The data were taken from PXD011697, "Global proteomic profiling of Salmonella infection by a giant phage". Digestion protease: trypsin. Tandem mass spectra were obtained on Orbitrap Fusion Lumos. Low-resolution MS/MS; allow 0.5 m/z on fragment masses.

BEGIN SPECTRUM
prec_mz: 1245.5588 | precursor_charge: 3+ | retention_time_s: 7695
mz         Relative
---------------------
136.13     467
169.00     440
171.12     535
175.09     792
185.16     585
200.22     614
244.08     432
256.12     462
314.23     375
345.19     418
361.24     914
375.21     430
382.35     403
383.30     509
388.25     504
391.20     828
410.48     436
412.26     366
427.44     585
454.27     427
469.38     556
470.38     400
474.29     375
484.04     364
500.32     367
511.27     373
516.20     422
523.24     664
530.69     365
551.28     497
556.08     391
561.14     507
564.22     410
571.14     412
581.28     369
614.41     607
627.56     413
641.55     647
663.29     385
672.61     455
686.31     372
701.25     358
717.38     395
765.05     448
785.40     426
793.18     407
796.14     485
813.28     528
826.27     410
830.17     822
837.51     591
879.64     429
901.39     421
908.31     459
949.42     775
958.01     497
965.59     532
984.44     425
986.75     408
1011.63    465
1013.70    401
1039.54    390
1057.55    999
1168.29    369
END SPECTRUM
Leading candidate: DQM[Oxidation]VGPWQVPVANC[Carbamidomethyl]AVTTASLDSYYGEAM[Oxidation]SIGER [very likely]
Explained intensity: 21% | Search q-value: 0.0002 | Precursor neutral mass: 3733.655 Da | Order not shown by the fragments: D1-Q2, V4-V9, P10-V16, T17-Y25, E27-M29, G32-E33
Fragment assignments:
- y1, 175.09
- y3, 361.24
- y4, 474.29
- y5, 561.14
- y8, 908.31
- y9, 965.59
- y18^2+, 984.44
- b2, 244.08
- b3, 391.20
- b9, 1057.55
- Y immonium, 136.13